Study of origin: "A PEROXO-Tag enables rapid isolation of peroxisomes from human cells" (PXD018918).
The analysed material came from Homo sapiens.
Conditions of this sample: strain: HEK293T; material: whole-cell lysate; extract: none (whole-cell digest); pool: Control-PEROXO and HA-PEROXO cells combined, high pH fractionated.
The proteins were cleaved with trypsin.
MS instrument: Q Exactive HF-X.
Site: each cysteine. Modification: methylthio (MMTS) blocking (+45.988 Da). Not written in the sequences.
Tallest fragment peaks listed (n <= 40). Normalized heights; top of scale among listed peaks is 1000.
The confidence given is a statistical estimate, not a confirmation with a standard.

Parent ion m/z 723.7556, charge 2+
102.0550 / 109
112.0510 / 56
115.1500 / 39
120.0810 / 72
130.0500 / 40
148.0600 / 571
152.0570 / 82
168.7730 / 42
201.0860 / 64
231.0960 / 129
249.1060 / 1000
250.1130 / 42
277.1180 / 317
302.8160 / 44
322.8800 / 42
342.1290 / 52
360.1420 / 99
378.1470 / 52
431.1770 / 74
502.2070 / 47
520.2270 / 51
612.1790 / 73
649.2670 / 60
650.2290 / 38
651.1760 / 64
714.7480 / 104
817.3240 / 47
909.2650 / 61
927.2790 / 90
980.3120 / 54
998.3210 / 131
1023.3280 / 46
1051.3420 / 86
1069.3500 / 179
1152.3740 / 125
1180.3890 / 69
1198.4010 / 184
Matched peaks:
y1 +E: 148.06
y2 +T: 249.11
y3 +E: 378.15
y5 +AA: 520.23
y6 +E: 649.27
b2 +FE: 277.12
b5 +CGE: 612.18
b8 +GEE: 927.28
b9 +A: 998.32
b10 +A: 1069.35
b11 +E: 1198.40
y1-H2O: 130.05
y2-H2O: 231.10
y3-H2O: 360.14
y4-H2O: 431.18
y5-H2O: 502.21
y8-H2O: 817.32
y11-H2O: 1152.37
b8-H2O: 909.27
b9-H2O: 980.31
b10-H2O: 1051.34
b11-H2O: 1180.39
prec-H2O(2+): 714.75
internal EA: 201.09
E immonium: 102.06
F immonium: 120.08
Peptide: FECGEGEEAAETE
Confidence: very strong, 99%
PTMs: only the fixed ones; Chemical formula: C57H83N13O27S2; Precursor mass error: +0.3 ppm; Intensity explained: 88%; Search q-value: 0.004; From protein: Elongation factor Ts, mitochondrial (TSFM, P43897); Measured neutral mass: 1445.497 Da